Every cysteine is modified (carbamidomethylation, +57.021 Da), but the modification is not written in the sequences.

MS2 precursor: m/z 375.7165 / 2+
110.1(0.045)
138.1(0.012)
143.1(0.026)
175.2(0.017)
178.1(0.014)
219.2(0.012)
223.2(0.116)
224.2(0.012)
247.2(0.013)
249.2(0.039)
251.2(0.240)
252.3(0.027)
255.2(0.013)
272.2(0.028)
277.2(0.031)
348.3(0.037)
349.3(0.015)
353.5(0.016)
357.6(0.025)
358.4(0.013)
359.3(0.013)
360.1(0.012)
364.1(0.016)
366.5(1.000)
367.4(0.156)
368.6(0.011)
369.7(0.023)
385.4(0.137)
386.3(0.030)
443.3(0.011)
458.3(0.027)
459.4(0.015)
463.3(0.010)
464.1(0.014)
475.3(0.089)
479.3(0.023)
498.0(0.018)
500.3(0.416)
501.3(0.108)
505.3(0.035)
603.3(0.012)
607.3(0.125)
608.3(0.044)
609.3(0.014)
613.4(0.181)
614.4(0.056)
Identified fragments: y2 (272.2) | b4-H2O (348.3) | y3 (385.4) | y3 13C (386.3) | b5 (479.3)
Peptide candidates:
#1 NPPGLPR, probability 65%
#2 other, probability 35%
Precursor neutral mass: 749.418 Da

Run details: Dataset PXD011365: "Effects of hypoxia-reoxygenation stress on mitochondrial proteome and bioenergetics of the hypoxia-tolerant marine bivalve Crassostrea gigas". Derived from Magallana gigas. The sample: material: gill mitochondria; extract: phosphoprotein-enriched mitochondrial proteins. Protein cleavage by trypsin. Fragments were measured at unit resolution, so match them within 0.5 m/z.